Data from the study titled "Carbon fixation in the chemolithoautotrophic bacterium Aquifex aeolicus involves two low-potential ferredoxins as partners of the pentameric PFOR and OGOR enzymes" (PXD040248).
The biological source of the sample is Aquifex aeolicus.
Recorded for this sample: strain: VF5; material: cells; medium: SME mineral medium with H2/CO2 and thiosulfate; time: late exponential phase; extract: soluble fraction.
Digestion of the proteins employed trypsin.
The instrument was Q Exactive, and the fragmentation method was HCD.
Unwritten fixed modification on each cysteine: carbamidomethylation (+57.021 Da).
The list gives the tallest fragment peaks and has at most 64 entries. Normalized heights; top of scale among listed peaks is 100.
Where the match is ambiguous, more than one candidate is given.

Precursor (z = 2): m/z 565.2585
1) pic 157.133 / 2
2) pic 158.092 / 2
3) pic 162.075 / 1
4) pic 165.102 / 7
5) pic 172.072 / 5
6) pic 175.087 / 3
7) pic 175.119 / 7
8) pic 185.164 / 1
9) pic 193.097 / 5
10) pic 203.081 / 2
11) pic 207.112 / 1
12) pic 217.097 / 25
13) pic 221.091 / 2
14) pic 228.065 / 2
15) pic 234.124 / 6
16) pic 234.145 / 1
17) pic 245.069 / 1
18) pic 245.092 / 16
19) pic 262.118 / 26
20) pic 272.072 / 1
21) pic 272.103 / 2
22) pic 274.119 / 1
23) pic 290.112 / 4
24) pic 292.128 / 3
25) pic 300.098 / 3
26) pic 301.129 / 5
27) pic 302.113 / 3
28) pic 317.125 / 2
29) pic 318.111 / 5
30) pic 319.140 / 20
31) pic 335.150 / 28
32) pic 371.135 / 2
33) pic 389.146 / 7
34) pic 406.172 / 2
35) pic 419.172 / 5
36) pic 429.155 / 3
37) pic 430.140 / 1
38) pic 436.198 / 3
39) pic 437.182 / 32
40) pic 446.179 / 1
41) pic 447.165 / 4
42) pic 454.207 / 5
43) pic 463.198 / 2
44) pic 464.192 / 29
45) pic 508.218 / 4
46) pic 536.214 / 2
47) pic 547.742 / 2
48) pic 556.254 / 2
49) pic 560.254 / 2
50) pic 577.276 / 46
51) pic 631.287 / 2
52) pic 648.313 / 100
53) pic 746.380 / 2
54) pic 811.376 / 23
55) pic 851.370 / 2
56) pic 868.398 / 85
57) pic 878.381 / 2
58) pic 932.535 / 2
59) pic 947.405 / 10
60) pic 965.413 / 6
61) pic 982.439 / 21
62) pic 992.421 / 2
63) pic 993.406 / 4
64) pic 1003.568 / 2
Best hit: FNGYAIECR
Estimated confidence: confident
Also possible: none in contention
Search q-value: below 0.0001 | From protein: Pyruvate carboxylase n-terminal domain (pycB, O67483)
Matched peaks:
1) pic 157.133 / 2 [unassigned]
2) pic 158.092 / 2 [y1-NH3+]
3) pic 162.075 / 1 [unassigned]
4) pic 165.102 / 7 [unassigned]
5) pic 172.072 / 5 [internal-NG]
6) pic 175.087 / 3 [unassigned]
7) pic 175.119 / 7 [y1+]
8) pic 185.164 / 1 [unassigned]
9) pic 193.097 / 5 [internal-GY-CO]
10) pic 203.081 / 2 [unassigned]
11) pic 207.112 / 1 [unassigned]
12) pic 217.097 / 25 [unassigned]
13) pic 221.091 / 2 [internal-GY]
14) pic 228.065 / 2 [unassigned]
15) pic 234.124 / 6 [a2+]
16) pic 234.145 / 1 [unassigned]
17) pic 245.069 / 1 [unassigned]
18) pic 245.092 / 16 [b2-NH3+]
19) pic 262.118 / 26 [b2+]
20) pic 272.072 / 1 [unassigned]
21) pic 272.103 / 2 [unassigned]
22) pic 274.119 / 1 [unassigned]
23) pic 290.112 / 4 [unassigned]
24) pic 292.128 / 3 [internal-GYA]
25) pic 300.098 / 3 [unassigned]
26) pic 301.129 / 5 [b3-H2O+]
27) pic 302.113 / 3 [b3-NH3+]
28) pic 317.125 / 2 [unassigned]
29) pic 318.111 / 5 [unassigned]
30) pic 319.140 / 20 [b3+]
31) pic 335.150 / 28 [y2+]
32) pic 371.135 / 2 [unassigned]
33) pic 389.146 / 7 [unassigned]
34) pic 406.172 / 2 [internal-NGYA]
35) pic 419.172 / 5 [unassigned]
36) pic 429.155 / 3 [unassigned]
37) pic 430.140 / 1 [unassigned]
38) pic 436.198 / 3 [unassigned]
39) pic 437.182 / 32 [unassigned]
40) pic 446.179 / 1 [y3-H2O+]
41) pic 447.165 / 4 [y3-NH3+]
42) pic 454.207 / 5 [unassigned]
43) pic 463.198 / 2 [unassigned]
44) pic 464.192 / 29 [y3+]
45) pic 508.218 / 4 [unassigned]
46) pic 536.214 / 2 [b5-NH3+]
47) pic 547.742 / 2 [unassigned]
48) pic 556.254 / 2 [parent-H2O++]
49) pic 560.254 / 2 [y4-NH3+]
50) pic 577.276 / 46 [y4+]
51) pic 631.287 / 2 [y5-NH3+]
52) pic 648.313 / 100 [y5+]
53) pic 746.380 / 2 [unassigned]
54) pic 811.376 / 23 [y6+]
55) pic 851.370 / 2 [y7-NH3+]
56) pic 868.398 / 85 [y7+]
57) pic 878.381 / 2 [unassigned]
58) pic 932.535 / 2 [unassigned]
59) pic 947.405 / 10 [unassigned]
60) pic 965.413 / 6 [y8-NH3+]
61) pic 982.439 / 21 [y8+]
62) pic 992.421 / 2 [unassigned]
63) pic 993.406 / 4 [unassigned]
64) pic 1003.568 / 2 [unassigned]